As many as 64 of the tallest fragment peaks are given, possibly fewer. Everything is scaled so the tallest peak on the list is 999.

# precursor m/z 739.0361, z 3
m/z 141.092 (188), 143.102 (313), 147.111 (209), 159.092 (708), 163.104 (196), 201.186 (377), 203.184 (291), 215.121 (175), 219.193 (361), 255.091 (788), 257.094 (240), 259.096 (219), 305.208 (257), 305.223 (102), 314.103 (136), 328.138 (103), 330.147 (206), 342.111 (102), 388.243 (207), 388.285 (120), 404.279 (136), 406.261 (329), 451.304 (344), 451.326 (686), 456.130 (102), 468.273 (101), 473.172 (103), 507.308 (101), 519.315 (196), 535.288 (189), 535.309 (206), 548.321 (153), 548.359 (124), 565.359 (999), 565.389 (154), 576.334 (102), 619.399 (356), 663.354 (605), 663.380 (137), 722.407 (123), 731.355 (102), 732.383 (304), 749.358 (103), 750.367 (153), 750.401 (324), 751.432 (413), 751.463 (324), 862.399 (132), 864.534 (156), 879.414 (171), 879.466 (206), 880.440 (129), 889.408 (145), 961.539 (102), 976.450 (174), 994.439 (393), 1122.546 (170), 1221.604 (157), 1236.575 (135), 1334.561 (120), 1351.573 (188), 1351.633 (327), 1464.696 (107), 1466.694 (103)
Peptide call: [iTRAQ8plex]-TEQSEDQNDLWNK[iTRAQ8plex]
Estimated confidence: 99%
Other contenders: none
Mods: an iTRAQ 8-plex tag on the N-terminus and an iTRAQ 8-plex tag on K13 | Calculated monoisotopic mass: 2214.1014 Da | Cleavages seen: 10 of 12 | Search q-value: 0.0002 | Protein: Chaperone protein DnaJ (Ahy_A07g037400, A0A445CIN8) | Residues: 489-501 | Neutral mass: 2214.086 Da
Matched peaks: 159.092: imm(W), 406.261: b1, 451.326: y1, 507.308: a2, 535.309: b2, 565.359: y2, 663.354: b3, 722.407: a4, 732.383: b4-18, 750.401: b4, 751.432: y3, 862.399: b5-17, 864.534: y4, 961.539: y5-18, 976.450: b6-18, 1122.546: b7, 1236.575: b8, 1334.561: b9-17, 1351.573: b9, 1464.696: b10

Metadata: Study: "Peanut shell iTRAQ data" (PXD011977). The sample originates from Arachis hypogaea. Recorded for this sample: run type: fraction series; material: shell; extract: high-pH reversed-phase peptide fraction; itraq channels: mixed treatment conditions. Digest: trypsin. Spectrometer: TripleTOF 5600.